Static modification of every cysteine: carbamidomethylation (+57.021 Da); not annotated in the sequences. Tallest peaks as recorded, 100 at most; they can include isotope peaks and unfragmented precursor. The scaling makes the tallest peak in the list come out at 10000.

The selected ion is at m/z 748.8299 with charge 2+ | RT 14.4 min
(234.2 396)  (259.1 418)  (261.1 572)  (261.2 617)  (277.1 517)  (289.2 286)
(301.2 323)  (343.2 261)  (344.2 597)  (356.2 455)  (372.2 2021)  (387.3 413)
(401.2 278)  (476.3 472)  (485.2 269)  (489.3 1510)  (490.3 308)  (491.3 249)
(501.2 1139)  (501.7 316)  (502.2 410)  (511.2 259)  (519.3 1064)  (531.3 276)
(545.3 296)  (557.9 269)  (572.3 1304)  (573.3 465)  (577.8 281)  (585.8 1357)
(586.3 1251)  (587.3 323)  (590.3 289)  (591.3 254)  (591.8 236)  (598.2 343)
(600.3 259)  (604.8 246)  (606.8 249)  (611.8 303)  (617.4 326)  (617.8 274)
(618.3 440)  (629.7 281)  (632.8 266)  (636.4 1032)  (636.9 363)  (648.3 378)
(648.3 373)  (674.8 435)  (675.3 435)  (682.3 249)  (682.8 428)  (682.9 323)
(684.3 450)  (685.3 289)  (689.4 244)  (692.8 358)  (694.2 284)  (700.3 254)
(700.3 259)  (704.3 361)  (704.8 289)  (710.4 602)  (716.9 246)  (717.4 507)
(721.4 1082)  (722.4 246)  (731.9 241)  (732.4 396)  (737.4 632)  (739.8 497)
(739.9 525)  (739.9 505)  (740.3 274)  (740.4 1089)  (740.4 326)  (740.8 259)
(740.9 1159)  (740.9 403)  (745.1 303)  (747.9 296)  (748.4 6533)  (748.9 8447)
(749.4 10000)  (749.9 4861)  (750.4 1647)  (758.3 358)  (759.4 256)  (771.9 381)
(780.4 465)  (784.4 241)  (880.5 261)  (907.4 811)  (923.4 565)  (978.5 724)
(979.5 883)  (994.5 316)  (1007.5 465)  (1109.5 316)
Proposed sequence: EM[Oxidation]LEAWNMNTNK
Confidence: near certain
Modifications: oxidation on M2
Elemental formula: C62H97N17O22S2
Error: +1.1 ppm
Bonds covered: 7 of 11
Species: Saccharomyces cerevisiae
Precursor neutral mass: 1495.645 Da
Residues the ladder does not order: L3-E4, N7-M8, N9-T10, N11-K12
Ions assigned:
b2-H2O: 259.1
y2: 261.2
b2: 277.1
y3-H2O: 344.2
b3-H2O: 372.2
y4: 476.3
b4-H2O: 501.2
b4: 519.3
b5-H2O: 572.3
b5-H2O iso1: 573.3
b5: 590.3
y11 2+: 684.3
y6-NH3: 704.3
y6: 721.4
y6 iso1: 722.4
prec-H2O 2+: 739.9
b6-H2O: 758.3
y7: 907.4
y8: 978.5

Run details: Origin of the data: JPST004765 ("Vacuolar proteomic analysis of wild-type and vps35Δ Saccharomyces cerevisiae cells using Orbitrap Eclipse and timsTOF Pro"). Organism: Saccharomyces cerevisiae. Label-free proteomics of vacuoles isolated from wild-type and vps35Δ (retromer-deficient) Saccharomyces cerevisiae BY4741 cells harvested at stationary phase. The aim is to identify retromer cargoes that accumulate on vacuoles when retromer fails and that promote vacuolar membrane curvature linked to lipid droplet degradation. The sample: strain: BY4741; material: isolated vacuoles; genotype: vps35 deletion; time: stationary phase. The peptides result from digestion with trypsin. Low-resolution MS/MS; allow 0.5 m/z on fragment masses.